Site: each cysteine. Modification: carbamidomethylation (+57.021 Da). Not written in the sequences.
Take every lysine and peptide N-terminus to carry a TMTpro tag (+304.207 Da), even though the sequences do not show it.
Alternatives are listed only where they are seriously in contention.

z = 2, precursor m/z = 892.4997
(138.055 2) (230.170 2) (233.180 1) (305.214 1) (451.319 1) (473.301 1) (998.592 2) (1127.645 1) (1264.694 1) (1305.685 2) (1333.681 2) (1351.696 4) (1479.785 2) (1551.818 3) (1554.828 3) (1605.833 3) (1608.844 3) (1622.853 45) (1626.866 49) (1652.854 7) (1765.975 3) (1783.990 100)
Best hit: GASHEQAAAALK, carrying a sodium ion in place of a proton (+21.982 Da) at an undetermined site
Conf.: possible
Measured neutral mass: 1782.985 Da
Assigned peaks: tag ion 305.214, y1 451.319, y8 1127.645, y9 1264.694, a11 1305.685, b11 1333.681, prec 1783.990

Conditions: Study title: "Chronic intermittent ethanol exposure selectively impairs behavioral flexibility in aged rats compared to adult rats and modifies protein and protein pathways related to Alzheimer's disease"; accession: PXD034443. The sample was prepared from Rattus norvegicus. Experimental condition: material: hippocampus; time: aged (70 weeks old at start); tmt mix: ethanol gavage and water gavage rats; fraction: 24. Digestion was done with trypsin. The instrument in this experiment was Q Exactive HF.